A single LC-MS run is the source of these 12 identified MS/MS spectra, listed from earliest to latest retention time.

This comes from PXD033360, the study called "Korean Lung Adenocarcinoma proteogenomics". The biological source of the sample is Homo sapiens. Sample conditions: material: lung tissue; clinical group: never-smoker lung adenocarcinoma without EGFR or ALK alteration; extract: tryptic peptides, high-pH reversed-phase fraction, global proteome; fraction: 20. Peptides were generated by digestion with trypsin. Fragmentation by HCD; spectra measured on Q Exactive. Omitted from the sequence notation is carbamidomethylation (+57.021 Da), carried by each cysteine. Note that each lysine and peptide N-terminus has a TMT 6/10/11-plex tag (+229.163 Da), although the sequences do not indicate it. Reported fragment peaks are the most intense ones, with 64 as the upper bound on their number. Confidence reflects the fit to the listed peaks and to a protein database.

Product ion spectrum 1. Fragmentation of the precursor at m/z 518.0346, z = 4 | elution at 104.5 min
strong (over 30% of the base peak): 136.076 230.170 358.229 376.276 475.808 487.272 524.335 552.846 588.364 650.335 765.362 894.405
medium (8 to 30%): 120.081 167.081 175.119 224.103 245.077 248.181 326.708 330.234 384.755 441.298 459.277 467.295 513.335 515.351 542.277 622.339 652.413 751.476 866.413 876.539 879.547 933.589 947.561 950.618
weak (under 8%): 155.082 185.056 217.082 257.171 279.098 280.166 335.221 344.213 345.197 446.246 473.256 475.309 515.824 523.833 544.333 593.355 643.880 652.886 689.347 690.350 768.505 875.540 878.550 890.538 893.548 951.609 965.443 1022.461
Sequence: QEYDEAGPS(-h2o)IVHRK - 85%
Molecular formula: C86[13C]8H147N23[15N]2O27
Calculated monoisotopic mass: 2068.1107 Da
Backbone bonds with an ion: 12 of 13
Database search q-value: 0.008
Ion assignments: 376.276 is y1; 335.221 is y3++; 768.505 is y4; 384.755 is y4++; 441.298 is y5++; 950.618 is y6; 475.808 is y6++; 524.335 is y7++; 552.846 is y8++; 588.364 is y9++; 652.886 is y10++; 358.229 is b1; 487.272 is b2; 650.335 is b3; 765.362 is b4; 894.405 is b5; 965.443 is b6; 1022.461 is b7; 515.351 is y2-NH3; 652.413 is y3-NH3; 326.708 is y3-NH3++; 751.476 is y4-NH3; 933.589 is y6-NH3; 467.295 is y6-NH3++; 515.824 is y7-NH3++; 544.333 is y8-NH3++; 643.880 is y10-H2O++; 330.234 is a1; 459.277 is a2; 622.339 is a3; 866.413 is a5; 155.082 is internal GP; 167.081 is internal PS(-h2o); 217.082 is internal DE-CO; 224.103 is internal GPS(-h2o); 245.077 is internal DE; 279.098 is internal YD; 280.166 is internal PS(-h2o)I; 136.076 is imm(Y); 230.170 is tag ion

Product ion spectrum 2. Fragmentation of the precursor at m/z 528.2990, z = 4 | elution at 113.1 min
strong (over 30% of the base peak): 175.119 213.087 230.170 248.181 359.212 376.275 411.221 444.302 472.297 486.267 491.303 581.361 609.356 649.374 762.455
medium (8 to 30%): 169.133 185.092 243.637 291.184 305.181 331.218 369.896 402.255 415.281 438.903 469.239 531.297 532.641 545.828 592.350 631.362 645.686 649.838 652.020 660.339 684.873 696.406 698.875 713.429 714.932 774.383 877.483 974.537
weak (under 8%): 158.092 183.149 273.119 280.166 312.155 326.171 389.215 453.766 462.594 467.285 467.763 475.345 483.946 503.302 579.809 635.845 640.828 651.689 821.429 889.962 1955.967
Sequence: TAEENLDRRVPIPVDR selected as M+1 - 99%
Molecular formula: C87[13C]4H154N27[15N]O29
Calculated monoisotopic mass: 2108.1541 Da
Backbone bonds with an ion: 11 of 15
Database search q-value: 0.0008
From protein: Glycerol-3-phosphate dehydrogenase, mitochondrial (GPD2, P43304)
Position in protein: 707-722
Ion assignments: 175.119 is y1; 389.215 is y3; 486.267 is y4; 243.637 is y4++; 696.406 is y6; 369.896 is y9+++; 483.946 is y12+++; 331.218 is b1; 402.255 is b2; 531.297 is b3; 660.339 is b4; 774.383 is b5; 438.903 is b9+++; 645.686 is b15+++; 158.092 is y1-NH3; 273.119 is y2-NH3; 469.239 is y4-NH3; 467.285 is y8-H2O++; 545.828 is y9-NH3++; 698.875 is b10-NH3++; 503.302 is a3; 312.155 is internal PVD; 230.170 is tag ion

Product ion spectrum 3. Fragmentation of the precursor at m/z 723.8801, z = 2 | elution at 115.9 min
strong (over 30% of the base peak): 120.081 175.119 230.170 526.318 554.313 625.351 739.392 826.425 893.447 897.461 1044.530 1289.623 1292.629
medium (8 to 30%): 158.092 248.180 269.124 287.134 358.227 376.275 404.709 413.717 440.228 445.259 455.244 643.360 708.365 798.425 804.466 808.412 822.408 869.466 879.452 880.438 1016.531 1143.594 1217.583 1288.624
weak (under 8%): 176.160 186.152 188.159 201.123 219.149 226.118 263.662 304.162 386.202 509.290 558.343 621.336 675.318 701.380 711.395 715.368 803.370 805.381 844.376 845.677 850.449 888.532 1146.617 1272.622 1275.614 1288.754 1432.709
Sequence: D(-h2o)QVANSAFVER - 85%
Molecular formula: C60[13C]4H100N17[15N]O20
Calculated monoisotopic mass: 1445.7466 Da
Backbone bonds with an ion: 9 of 10
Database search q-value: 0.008
From protein: Heat shock protein HSP 90-alpha (HSP90AA1, P07900)
Position in protein: 500-510
Ion assignments: 175.119 is y1; 304.162 is y2; 621.336 is y5; 708.365 is y6; 822.408 is y7; 893.447 is y8; 455.244 is b2; 554.313 is b3; 625.351 is b4; 739.392 is b5; 826.425 is b6; 897.461 is b7; 1044.530 is b8; 1143.594 is b9; 158.092 is y1-NH3; 287.134 is y2-NH3; 386.202 is y3-NH3; 805.381 is y7-NH3; 808.412 is b6-H2O; 879.452 is b7-H2O; 880.438 is b7-NH3; 526.318 is a3; 711.395 is a5; 798.425 is a6; 869.466 is a7; 1016.531 is a8; 715.368 is p-NH3++; 120.081 is imm(F); 230.170 is tag ion

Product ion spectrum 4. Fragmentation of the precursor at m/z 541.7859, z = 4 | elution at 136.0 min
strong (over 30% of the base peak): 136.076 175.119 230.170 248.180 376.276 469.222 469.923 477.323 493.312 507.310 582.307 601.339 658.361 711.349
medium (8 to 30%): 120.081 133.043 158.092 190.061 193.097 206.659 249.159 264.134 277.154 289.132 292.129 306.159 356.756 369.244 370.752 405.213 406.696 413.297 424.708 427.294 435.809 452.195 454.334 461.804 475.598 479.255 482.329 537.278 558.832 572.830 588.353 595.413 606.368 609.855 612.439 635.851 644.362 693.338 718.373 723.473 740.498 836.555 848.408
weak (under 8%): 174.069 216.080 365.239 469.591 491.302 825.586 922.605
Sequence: RILQLCMGNHELYMR selected as M+1 - 99%
Molecular formula: C90[13C]4H156N27[15N]O24S3
Calculated monoisotopic mass: 2162.1114 Da
Backbone bonds with an ion: 12 of 14
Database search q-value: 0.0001
From protein: Ezrin (EZR, P15311)
Position in protein: 279-293
Ion assignments: 175.119 is y1; 306.159 is y2; 469.222 is y3; 582.307 is y4; 711.349 is y5; 848.408 is y6; 424.708 is y6++; 612.439 is b3; 740.498 is b4; 370.752 is b4++; 427.294 is b5++; 507.310 is b6++; 572.830 is b7++; 601.339 is b8++; 658.361 is b9++; 158.092 is y1-NH3; 289.132 is y2-NH3; 452.195 is y3-NH3; 693.338 is y5-H2O; 482.329 is b2-NH3; 595.413 is b3-NH3; 723.473 is b4-NH3; 836.555 is b5-NH3; 718.373 is b10-NH3++; 537.278 is p-NH3++++; 249.159 is internal LY-CO; 277.154 is internal LY; 133.043 is imm(C(cam)); 136.076 is imm(Y); 230.170 is tag ion

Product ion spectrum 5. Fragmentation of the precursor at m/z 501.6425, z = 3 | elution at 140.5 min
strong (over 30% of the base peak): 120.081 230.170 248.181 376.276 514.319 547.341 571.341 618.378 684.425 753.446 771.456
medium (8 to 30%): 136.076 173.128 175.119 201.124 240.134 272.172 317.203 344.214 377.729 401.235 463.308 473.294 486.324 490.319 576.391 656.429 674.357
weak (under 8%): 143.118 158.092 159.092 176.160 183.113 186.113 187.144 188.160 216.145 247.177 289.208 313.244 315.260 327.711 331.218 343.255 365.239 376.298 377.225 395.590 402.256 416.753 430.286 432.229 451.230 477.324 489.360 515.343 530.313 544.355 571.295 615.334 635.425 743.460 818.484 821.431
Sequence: NGLGLSLAGNK selected as M+1 - 99%
Molecular formula: C60[13C]8H118N16[15N]2O19
Calculated monoisotopic mass: 1500.9030 Da
Backbone bonds with an ion: 10 of 10
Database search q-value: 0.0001
From protein: InaD-like protein (PATJ, Q8NI35)
Position in protein: 1247-1257
Ion assignments: 376.276 is y1; 490.319 is y2; 547.341 is y3; 618.378 is y4; 344.214 is b1; 401.235 is b2; 514.319 is b3; 571.341 is b4; 684.425 is b5; 771.456 is b6; 473.294 is y2-NH3; 530.313 is y3-NH3; 753.446 is b6-H2O; 486.324 is a3; 656.429 is a5; 743.460 is a6; 173.128 is internal LS-CO; 183.113 is internal LS-H2O; 201.124 is internal LS; 230.170 is tag ion

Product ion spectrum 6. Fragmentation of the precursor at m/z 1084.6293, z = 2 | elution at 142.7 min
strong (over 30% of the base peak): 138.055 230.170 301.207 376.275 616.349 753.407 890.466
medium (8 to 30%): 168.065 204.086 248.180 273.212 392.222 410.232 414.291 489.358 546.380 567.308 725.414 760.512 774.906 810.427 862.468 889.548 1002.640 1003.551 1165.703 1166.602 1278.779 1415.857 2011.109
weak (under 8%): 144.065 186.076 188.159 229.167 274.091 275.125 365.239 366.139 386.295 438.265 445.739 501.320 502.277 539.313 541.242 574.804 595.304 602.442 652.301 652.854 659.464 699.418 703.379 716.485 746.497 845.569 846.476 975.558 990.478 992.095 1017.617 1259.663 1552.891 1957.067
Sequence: ALSDHHIYLEGTLLK - 98%
Molecular formula: C94[13C]8H164N22[15N]2O27
Calculated monoisotopic mass: 2167.2407 Da
Backbone bonds with an ion: 13 of 14
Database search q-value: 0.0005
From protein: Fructose-bisphosphate aldolase A (ALDOA, P04075)
Position in protein: 216-230
Ion assignments: 376.275 is y1; 489.358 is y2; 602.442 is y3; 760.512 is y5; 889.548 is y6; 1002.640 is y7; 1165.703 is y8; 1278.779 is y9; 1415.857 is y10; 1552.891 is y11; 301.207 is b1; 414.291 is b2; 501.320 is b3; 616.349 is b4; 753.407 is b5; 890.466 is b6; 1003.551 is b7; 502.277 is b7++; 1166.602 is b8; 699.418 is y10-H2O++; 574.804 is b8-H2O++; 774.906 is b12-H2O++; 273.212 is a1; 386.295 is a2; 725.414 is a5; 862.468 is a6; 975.558 is a7; 275.125 is internal HH; 230.170 is tag ion

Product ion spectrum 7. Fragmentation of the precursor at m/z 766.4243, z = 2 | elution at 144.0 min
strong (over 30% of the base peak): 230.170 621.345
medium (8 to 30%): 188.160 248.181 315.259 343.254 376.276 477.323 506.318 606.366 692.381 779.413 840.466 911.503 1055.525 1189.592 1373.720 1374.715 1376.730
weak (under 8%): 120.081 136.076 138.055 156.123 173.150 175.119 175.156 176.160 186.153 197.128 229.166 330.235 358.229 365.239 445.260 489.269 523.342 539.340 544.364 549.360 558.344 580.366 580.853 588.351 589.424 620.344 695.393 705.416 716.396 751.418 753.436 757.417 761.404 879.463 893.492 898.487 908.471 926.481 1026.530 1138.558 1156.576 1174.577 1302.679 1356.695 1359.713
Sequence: LYDASFETK - 99%
Molecular formula: C65[13C]8H112N12[15N]2O21
Calculated monoisotopic mass: 1530.8336 Da
Backbone bonds with an ion: 8 of 8
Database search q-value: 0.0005
From protein: Destrin (DSTN, P60981)
Position in protein: 84-92
Specificity: one end was not made by the enzyme
Ion assignments: 376.276 is y1; 477.323 is y2; 606.366 is y3; 753.436 is y4; 840.466 is y5; 911.503 is y6; 1026.530 is y7; 1189.592 is y8; 343.254 is b1; 506.318 is b2; 621.345 is b3; 692.381 is b4; 779.413 is b5; 926.481 is b6; 1055.525 is b7; 1156.576 is b8; 588.351 is y3-H2O; 893.492 is y6-H2O; 761.404 is b5-H2O; 908.471 is b6-H2O; 1138.558 is b8-H2O; 315.259 is a1; 751.418 is a5; 898.487 is a6; 757.417 is p-H2O++; 120.081 is imm(F); 136.076 is imm(Y); 230.170 is tag ion

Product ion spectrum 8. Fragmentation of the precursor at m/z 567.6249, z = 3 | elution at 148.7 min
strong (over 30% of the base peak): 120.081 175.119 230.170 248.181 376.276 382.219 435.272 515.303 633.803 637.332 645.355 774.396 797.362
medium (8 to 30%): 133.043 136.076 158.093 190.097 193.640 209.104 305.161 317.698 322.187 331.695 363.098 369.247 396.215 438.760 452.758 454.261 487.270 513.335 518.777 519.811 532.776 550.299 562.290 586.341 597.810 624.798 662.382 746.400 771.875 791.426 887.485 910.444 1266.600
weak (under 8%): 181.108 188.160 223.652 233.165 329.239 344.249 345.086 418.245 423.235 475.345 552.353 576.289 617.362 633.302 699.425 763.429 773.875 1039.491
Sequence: RFEELCSDLFR - 99%
Molecular formula: C72[13C]4H118N19[15N]O22S
Calculated monoisotopic mass: 1699.8555 Da
Backbone bonds with an ion: 9 of 10
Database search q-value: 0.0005
Specificity: one end was not made by the enzyme
Ion assignments: 175.119 is y1; 322.187 is y2; 435.272 is y3; 550.299 is y4; 637.332 is y5; 797.362 is y6; 910.444 is y7; 1039.491 is y8; 193.640 is b1++; 662.382 is b3; 331.695 is b3++; 791.426 is b4; 396.215 is b4++; 452.758 is b5++; 532.776 is b6++; 576.289 is b7++; 1266.600 is b8; 633.803 is b8++; 158.093 is y1-NH3; 305.161 is y2-NH3; 418.245 is y3-NH3; 645.355 is b3-NH3; 774.396 is b4-NH3; 887.485 is b5-NH3; 624.798 is b8-H2O++; 763.429 is a4; 345.086 is internal CSD-H2O; 363.098 is internal CSD; 120.081 is imm(F); 133.043 is imm(C(cam)); 230.170 is tag ion

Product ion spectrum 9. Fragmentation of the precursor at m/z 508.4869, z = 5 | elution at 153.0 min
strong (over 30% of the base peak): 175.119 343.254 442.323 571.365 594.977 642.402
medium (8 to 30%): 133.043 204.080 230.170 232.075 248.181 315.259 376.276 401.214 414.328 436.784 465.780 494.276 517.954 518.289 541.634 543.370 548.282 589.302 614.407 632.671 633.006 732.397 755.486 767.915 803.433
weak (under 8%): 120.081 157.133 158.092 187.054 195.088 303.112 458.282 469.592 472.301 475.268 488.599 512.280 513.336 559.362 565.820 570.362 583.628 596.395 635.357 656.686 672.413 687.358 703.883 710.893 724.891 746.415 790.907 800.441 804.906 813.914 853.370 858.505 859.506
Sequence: LVEALCAAGHRAELLRFPER selected as M+1 - 99%
Molecular formula: C109[13C]4H186N33[15N]O30S
Calculated monoisotopic mass: 2536.3899 Da
Backbone bonds with an ion: 14 of 19
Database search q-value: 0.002
From protein: Thymidylate kinase (DTYMK, P23919)
Position in protein: 26-45
Ion assignments: 175.119 is y1; 401.214 is y3; 548.282 is y4; 465.780 is y7++; 565.820 is y9++; 475.268 is y11+++; 494.276 is y12+++; 517.954 is y13+++; 541.634 is y14+++; 594.977 is y15+++; 632.671 is y16+++; 343.254 is b1; 442.323 is b2; 571.365 is b3; 642.402 is b4; 755.486 is b5; 158.092 is y1-NH3; 687.358 is y5-NH3; 800.441 is y6-NH3; 635.357 is y10-NH3++; 703.883 is y11-NH3++; 767.915 is y13-NH3++; 803.433 is y14-NH3++; 315.259 is a1; 414.328 is a2; 543.370 is a3; 614.407 is a4; 195.088 is internal GH; 204.080 is internal CA-CO; 232.075 is internal CA; 303.112 is internal CAA; 120.081 is imm(F); 133.043 is imm(C(cam)); 230.170 is tag ion; 518.289 is y13+++ iso1; 633.006 is y16+++ iso1

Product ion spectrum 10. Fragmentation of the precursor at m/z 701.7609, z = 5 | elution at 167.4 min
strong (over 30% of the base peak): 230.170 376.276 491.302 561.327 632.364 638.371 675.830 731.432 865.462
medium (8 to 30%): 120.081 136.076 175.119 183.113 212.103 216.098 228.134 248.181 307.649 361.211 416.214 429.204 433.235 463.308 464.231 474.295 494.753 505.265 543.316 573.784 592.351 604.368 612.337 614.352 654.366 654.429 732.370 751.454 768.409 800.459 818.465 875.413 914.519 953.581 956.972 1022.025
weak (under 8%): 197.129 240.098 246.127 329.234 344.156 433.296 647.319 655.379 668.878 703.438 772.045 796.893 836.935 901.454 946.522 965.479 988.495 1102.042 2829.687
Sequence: MLSAVSQQVQCIQEALREHSNPNYDK selected as M+1 - 95%
Molecular formula: C143[13C]8H245N41[15N]2O48S2
Calculated monoisotopic mass: 3502.7703 Da
Backbone bonds with an ion: 17 of 25
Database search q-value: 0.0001
From protein: Cytoplasmic dynein 1 heavy chain 1 (DYNC1H1, Q14204)
Position in protein: 1967-1992
Ion assignments: 376.276 is y1; 491.302 is y2; 654.366 is y3; 768.409 is y4; 865.462 is y5; 433.235 is y5++; 836.935 is y12++; 901.454 is y13++; 965.479 is y14++; 1022.025 is y15++; 1102.042 is y16++; 361.211 is b1; 474.295 is b2; 561.327 is b3; 632.364 is b4; 731.432 is b5; 818.465 is b6; 946.522 is b7; 956.972 is y14-NH3++; 543.316 is b3-H2O; 614.352 is b4-H2O; 800.459 is b6-H2O; 604.368 is a4; 703.438 is a5; 212.103 is internal NP; 216.098 is internal SQ; 228.134 is internal QV; 344.156 is internal SQQ; 136.076 is imm(Y); 230.170 is tag ion

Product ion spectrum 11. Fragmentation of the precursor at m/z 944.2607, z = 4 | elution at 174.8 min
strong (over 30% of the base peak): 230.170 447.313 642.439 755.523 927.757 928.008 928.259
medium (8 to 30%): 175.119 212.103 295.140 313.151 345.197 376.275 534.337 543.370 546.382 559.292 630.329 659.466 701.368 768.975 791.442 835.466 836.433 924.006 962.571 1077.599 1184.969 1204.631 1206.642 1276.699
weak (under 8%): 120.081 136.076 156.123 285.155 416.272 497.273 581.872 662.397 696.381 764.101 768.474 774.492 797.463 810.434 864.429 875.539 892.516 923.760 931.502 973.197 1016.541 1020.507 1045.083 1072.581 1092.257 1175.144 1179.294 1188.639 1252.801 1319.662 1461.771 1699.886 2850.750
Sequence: DVDAAYM(ox)SKVELEAKVDALNDEINFLR selected as M+2 - 99%
Molecular formula: C158[13C]12H274N37[15N]3O53S
Calculated monoisotopic mass: 3771.0009 Da
Backbone bonds with an ion: 13 of 26
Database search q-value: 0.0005
From protein: Keratin, type II cytoskeletal 7 (KRT7, P08729)
Position in protein: 200-226
Ion assignments: 175.119 is y1; 662.397 is y5; 791.442 is y6; 1020.507 is y8; 1204.631 is y10; 1319.662 is y11; 924.006 is y14++; 1045.083 is y16++; 345.197 is b1; 559.292 is b3; 630.329 is b4; 701.368 is b5; 864.429 is b6; 416.272 is a2; 836.433 is a6; 927.757 is p-CH4SO++++; 120.081 is imm(F); 136.076 is imm(Y); 230.170 is tag ion; 928.008 is p-CH4SO++++ iso1; 928.259 is p-CH4SO++++ iso2

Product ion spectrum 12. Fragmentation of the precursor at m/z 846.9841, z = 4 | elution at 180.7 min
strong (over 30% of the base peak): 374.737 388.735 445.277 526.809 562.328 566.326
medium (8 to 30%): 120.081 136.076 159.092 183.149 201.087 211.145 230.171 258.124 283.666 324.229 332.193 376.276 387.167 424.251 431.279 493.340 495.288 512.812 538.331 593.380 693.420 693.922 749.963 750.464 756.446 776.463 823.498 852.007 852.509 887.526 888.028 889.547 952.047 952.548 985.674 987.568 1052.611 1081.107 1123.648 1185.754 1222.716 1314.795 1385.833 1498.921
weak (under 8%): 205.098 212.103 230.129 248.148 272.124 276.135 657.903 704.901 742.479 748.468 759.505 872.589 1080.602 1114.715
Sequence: GHAAPILYAVWAEAGFLAEAELLNLRK selected as M+3 - 99%
Molecular formula: C153[13C]8H251N37[15N]2O40
Calculated monoisotopic mass: 3380.9015 Da
Backbone bonds with an ion: 23 of 26
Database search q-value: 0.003
From protein: Transketolase (TKT, P29401)
Position in protein: 76-102
Ion assignments: 376.276 is y1; 759.505 is y4; 872.589 is y5; 985.674 is y6; 493.340 is y6++; 1114.715 is y7; 1185.754 is y8; 593.380 is y8++; 1314.795 is y9; 657.903 is y9++; 1385.833 is y10; 693.420 is y10++; 1498.921 is y11; 749.963 is y11++; 823.498 is y12++; 852.007 is y13++; 887.526 is y14++; 952.047 is y15++; 987.568 is y16++; 1080.602 is y17++; 424.251 is b2; 495.288 is b3; 248.148 is b3++; 566.326 is b4; 283.666 is b4++; 332.193 is b5++; 776.463 is b6; 388.735 is b6++; 889.547 is b7; 445.277 is b7++; 1052.611 is b8; 526.809 is b8++; 1123.648 is b9; 562.328 is b9++; 1222.716 is b10; 704.901 is b11++; 742.479 is y4-NH3; 538.331 is a4; 748.468 is a6; 183.149 is internal PI-CO; 201.087 is internal AE; 205.098 is internal GF; 211.145 is internal PI; 230.129 is internal WA-CO; 258.124 is internal WA; 272.124 is internal AEA; 276.135 is internal AGF; 324.229 is internal PIL; 387.167 is internal WAE; 120.081 is imm(F); 136.076 is imm(Y); 159.092 is imm(W); 230.171 is tag ion; 693.922 is y10++ iso1; 750.464 is y11++ iso1; 852.509 is y13++ iso1; 888.028 is y14++ iso1; 952.548 is y15++ iso1; 1081.107 is y17++ iso1